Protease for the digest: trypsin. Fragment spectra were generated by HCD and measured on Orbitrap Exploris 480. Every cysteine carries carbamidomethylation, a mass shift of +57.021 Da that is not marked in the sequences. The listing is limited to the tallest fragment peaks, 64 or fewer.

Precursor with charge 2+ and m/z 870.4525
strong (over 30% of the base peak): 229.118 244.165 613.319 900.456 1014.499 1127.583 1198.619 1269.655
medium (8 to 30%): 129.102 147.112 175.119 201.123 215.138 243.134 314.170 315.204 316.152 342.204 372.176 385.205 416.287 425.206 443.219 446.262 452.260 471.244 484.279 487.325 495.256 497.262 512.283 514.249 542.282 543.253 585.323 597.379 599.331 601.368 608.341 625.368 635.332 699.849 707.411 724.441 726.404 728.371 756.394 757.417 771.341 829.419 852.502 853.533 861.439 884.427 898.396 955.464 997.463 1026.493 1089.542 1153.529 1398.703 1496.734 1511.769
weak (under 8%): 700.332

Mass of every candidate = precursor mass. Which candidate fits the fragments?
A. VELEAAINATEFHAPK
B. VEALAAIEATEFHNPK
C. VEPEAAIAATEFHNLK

A, that is, VELEAAINATEFHAPK. Matched b and y fragment ions: 23 for A, 7 for B and 4 for C.

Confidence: firm, 99%
Peak annotations:
147.112: y_1
244.165: y_2
315.204: y_3
452.260: y_4
599.331: y_5
728.371: y_6
829.419: y_7
900.456: y_8
1014.499: y_9
1127.583: y_10
1198.619: y_11
1269.655: y_12
635.332: y_12²⁺
1398.703: y_13
699.849: y_13²⁺
756.394: y_14²⁺
229.118: b_2
342.204: b_3
471.244: b_4
542.282: b_5
613.319: b_6
726.404: b_7
1496.734: b_14
129.102: y_1-H2O
997.463: y_9-NH3
201.123: a_2
585.323: a_6
861.439: precursor-H2O²⁺
215.138: int EL-CO
243.134: int EL
314.170: int LEA
372.176: int ELE
385.205: int LEAA